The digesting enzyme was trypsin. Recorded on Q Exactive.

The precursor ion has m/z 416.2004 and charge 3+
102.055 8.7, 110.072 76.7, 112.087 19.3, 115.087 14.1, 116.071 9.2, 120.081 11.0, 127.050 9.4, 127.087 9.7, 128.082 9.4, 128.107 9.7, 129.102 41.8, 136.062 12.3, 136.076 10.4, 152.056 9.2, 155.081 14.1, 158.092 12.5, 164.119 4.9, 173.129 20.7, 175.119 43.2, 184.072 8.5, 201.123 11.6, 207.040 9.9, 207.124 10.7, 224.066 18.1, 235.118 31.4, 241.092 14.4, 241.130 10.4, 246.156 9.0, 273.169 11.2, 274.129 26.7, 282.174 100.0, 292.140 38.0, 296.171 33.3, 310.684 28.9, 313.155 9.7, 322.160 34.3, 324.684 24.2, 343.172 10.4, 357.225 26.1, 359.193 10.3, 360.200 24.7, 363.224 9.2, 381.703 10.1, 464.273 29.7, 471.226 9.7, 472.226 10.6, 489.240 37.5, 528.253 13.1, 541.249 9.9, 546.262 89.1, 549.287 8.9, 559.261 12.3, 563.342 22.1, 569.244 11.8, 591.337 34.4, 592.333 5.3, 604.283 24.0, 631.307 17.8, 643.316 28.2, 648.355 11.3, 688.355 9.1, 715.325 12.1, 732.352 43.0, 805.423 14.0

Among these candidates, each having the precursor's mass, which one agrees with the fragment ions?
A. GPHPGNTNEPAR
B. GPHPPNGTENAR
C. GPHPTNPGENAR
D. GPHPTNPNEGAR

Result: C, GPHPTNPGENAR. Totals of matched b and y ions: 4 for A, 6 for B, 10 for C and 8 for D.

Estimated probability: 99%
Fragment matches: 102.055 is Imm-E; 110.072 is Imm-H; 112.087 is Imm-R-17; 127.087 is a2; 155.081 is b2; 158.092 is y1-17; 175.119 is y1; 246.156 is y2; 274.129 is b3-18; 292.140 is b3; 313.155 is y6-18(2+); 322.160 is y6(2+); 343.172 is y3-17; 360.200 is y3; 471.226 is y4-18; 472.226 is b5-18; 489.240 is y4; 528.253 is y5-18; 546.262 is y5; 604.283 is b6; 643.316 is y6